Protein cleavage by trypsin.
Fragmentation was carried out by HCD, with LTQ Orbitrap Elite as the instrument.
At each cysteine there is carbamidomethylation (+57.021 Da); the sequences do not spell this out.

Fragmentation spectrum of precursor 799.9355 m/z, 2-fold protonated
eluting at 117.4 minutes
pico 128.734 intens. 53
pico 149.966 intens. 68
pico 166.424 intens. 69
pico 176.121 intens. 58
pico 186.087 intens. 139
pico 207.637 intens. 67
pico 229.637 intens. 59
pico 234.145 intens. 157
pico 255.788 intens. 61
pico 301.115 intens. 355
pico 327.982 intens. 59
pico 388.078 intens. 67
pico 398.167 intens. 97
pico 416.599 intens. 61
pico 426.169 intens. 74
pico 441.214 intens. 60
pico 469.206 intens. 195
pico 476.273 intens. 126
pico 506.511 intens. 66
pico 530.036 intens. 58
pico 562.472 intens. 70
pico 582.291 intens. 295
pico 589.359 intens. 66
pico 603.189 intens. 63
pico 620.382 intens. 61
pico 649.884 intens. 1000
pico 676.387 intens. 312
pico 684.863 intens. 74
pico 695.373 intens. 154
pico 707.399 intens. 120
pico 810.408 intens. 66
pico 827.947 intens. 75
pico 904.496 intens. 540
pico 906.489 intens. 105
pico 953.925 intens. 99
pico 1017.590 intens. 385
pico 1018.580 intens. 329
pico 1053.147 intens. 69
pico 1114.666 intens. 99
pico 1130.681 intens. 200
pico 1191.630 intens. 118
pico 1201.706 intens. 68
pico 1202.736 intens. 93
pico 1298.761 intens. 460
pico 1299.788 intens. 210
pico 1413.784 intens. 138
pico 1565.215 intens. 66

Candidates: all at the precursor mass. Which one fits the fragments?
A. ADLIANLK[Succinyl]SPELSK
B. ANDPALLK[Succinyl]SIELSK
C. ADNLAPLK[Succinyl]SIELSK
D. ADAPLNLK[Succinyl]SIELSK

Which one? B, ANDPALLK[Succinyl]SIELSK. Looking at matched b and y ions, we get 2 for A, 18 for B, 11 for C and 8 for D.

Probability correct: 99%
Ions assigned:
  649.884 y11^2+
  904.496 y7
  1298.761 y11
  1017.590 y8
  301.115 b3
  676.387 y6
  582.291 b6
  1130.681 y9
  469.206 b5
  234.145 y2
  695.373 b7
  186.087 b2
  1413.784 y12
  476.273 y4
  707.399 y12^2+
  398.167 b4
  1201.706 y10
  589.359 y5
  441.214 a5